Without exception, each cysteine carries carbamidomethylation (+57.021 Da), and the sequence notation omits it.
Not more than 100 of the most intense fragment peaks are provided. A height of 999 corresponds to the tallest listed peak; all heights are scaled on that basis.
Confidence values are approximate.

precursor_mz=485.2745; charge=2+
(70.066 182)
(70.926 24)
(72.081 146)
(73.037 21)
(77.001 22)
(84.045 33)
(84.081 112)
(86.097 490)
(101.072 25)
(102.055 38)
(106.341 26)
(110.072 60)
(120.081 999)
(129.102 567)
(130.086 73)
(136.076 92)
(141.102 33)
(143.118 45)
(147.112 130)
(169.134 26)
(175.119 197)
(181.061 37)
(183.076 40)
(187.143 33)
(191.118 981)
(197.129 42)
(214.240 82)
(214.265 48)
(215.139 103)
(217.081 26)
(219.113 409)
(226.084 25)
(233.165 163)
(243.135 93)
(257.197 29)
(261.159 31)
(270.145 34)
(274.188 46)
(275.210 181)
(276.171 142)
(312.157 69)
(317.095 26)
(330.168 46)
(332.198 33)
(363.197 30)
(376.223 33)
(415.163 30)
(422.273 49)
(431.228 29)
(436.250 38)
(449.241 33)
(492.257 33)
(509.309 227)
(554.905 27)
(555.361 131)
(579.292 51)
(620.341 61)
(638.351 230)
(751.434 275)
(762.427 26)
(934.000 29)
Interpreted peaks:
y1	147.11
y2	275.21
y3	422.27
y4	509.31
y5	638.35
y6	751.43
y6++	376.22
b2	219.11
b3	332.20
y1-H2O	129.10
y1-NH3	130.09
y2-H2O	257.20
y5-H2O	620.34
a2	191.12
int LE-CO	215.14
int ES	217.08
int FL-CO	233.17
int LE	243.14
int FL	261.16
int FK	276.17
int LES-H2O	312.16
int LES	330.17
E-H2O immonium	84.05
K-NH3 immonium	84.08
L/I immonium	86.10
E immonium	102.06
F immonium	120.08
Candidate: AFLESFKK, probability 99%
Modifications: none
Molecular formula: C47H72N10O12
Monoisotopic mass: 968.5331 Da
Bond coverage: 6 of 7
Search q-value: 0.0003
Source protein: Peripherin-2 (Prph2, P15499)
Position in protein: 318-325
Species: Mus musculus
Precursor neutral mass: 968.534 Da

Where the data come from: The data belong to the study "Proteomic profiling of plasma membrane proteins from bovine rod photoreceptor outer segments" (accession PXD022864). Species listed for the study: Bos taurus and Mus musculus. Sample details: material: retina serial section; section number: 3. Protein cleavage by trypsin. Fragmentation by HCD; spectra measured on Q Exactive HF.